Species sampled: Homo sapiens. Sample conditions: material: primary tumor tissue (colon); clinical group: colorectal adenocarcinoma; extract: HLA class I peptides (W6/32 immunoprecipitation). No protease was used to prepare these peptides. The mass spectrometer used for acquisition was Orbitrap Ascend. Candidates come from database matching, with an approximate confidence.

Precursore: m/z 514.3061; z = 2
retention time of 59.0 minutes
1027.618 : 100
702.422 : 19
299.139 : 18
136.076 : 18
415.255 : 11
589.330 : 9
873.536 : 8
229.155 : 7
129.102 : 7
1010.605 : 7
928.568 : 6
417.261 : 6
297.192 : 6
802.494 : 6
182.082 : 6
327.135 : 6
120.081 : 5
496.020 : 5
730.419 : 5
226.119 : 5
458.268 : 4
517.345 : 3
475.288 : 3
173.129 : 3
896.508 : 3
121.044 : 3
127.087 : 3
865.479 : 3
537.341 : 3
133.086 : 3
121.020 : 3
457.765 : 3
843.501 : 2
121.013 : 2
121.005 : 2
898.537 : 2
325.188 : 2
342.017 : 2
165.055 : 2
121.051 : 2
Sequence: GPAVWKTRL
Conf.: very likely, 90%
Formula: C48H78N14O11
Theoretical neutral mass: 1026.5974 Da
Precursor mass error: +0.2 ppm
Intensity explained: 11%
Bond coverage: 5 of 8
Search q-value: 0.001
Source protein: Interferon regulatory factor 9 (IRF9, Q00978)
Position in protein: 76-84
Neutral mass: 1026.598 Da
Order not fixed by the main ion series: G1-P2, K6-R8
Matched peaks: 127.09 = a2 | 226.12 = b3 | 297.19 = a4 | 325.19 = b4 | 517.35 = y4 | 802.49 = y6 | 873.54 = y7 | 896.51 = b8